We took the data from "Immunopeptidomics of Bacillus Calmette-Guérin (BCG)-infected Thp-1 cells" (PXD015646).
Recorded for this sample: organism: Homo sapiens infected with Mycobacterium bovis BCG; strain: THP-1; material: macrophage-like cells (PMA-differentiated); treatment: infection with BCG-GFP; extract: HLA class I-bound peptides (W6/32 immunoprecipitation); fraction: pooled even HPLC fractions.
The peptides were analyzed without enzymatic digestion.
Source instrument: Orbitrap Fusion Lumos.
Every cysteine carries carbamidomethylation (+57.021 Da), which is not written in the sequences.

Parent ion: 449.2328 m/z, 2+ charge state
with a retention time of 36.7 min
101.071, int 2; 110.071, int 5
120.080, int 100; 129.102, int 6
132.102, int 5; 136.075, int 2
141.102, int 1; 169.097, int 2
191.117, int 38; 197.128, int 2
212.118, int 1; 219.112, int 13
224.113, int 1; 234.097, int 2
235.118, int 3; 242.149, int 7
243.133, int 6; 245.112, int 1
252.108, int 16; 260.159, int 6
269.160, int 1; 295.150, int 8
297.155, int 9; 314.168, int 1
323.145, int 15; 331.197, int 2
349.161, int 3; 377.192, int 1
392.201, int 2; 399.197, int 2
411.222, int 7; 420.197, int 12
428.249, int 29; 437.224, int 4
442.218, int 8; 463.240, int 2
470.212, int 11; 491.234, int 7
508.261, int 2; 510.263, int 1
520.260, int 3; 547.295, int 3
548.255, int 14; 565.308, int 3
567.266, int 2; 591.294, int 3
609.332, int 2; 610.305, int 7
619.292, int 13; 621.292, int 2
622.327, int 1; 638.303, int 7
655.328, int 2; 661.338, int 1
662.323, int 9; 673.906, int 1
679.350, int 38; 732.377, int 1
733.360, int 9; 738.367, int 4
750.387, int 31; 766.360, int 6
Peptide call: FAGGHPAQL
Confidence: 0.99
Error: +0.7 ppm
Cleavages seen: 8 of 8
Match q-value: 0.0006
Observed mass: 896.451 Da
Residues the ladder does not order: none
Assigned peaks:
132.102 y1+
260.159 y2+
331.197 y3+
428.249 y4+
565.308 y5+
622.327 y6+
679.350 y7+
750.387 y8+
219.112 b2+
470.212 b5+
567.266 b6+
638.303 b7+
766.360 b8+
242.149 y2-H2O+
243.133 y2-NH3+
314.168 y3-NH3+
411.222 y4-NH3+
662.323 y7-NH3+
733.360 y8-NH3+
191.117 a2+
442.218 a5+
610.305 a7+
738.367 a8+
141.102 int PA-CO
169.097 int PA
235.118 int HP
252.108 int GGH
297.155 int PAQ
323.145 int AGGH
349.161 int GGHP
101.071 imm Q
110.071 imm H
120.080 imm F